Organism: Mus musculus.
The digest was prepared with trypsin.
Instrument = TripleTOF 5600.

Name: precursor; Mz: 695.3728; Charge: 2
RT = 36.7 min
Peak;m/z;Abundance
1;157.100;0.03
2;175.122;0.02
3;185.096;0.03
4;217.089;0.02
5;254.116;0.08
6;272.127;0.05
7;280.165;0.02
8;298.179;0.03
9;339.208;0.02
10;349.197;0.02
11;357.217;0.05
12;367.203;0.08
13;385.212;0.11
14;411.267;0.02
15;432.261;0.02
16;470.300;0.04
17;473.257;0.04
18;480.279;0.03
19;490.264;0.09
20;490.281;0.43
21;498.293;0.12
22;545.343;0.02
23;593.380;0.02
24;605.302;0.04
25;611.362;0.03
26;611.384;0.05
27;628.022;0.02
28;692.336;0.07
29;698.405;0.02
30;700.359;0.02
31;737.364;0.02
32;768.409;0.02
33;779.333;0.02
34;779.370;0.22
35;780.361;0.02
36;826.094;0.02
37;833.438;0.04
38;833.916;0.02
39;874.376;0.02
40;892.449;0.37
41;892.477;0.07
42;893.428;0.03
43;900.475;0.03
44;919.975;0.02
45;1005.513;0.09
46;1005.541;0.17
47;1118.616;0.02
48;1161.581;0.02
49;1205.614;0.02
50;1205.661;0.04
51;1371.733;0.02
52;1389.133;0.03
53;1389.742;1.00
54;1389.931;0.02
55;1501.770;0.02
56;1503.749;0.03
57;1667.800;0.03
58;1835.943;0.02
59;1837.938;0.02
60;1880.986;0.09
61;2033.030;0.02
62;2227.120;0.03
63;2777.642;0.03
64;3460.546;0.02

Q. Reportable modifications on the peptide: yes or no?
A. No, nothing to report.

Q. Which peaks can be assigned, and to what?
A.
m/z 175.122: y1+
m/z 490.281: y4+
m/z 605.302: y5+
m/z 692.336: y6+
m/z 779.370: y7+
m/z 892.449: y8+
m/z 1005.541: y9+
m/z 1118.616: y10+
m/z 1205.661: y11+
m/z 272.127: b3+
m/z 385.212: b4+
m/z 498.293: b5+
m/z 611.384: b6+
m/z 698.405: b7+
m/z 900.475: b9+
m/z 473.257: y4-NH3+
m/z 254.116: b3-H2O+
m/z 367.203: b4-H2O+
m/z 480.279: b5-H2O+
m/z 157.100: a2+
m/z 357.217: a4+
m/z 470.300: a5+
m/z 1389.742: p+
m/z 280.165: int PSL-H2O
m/z 298.179: int PSL

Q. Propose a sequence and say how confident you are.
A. SPSLILSSDPAFR
Chance of being right: 99%

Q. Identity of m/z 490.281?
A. Assignment for m/z 490.281: y4+, i.e. the last 4 residues (PAFR), charge 1+.

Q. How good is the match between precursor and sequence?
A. By calculation the m/z is 695.3723, which means an error of +0.8 ppm.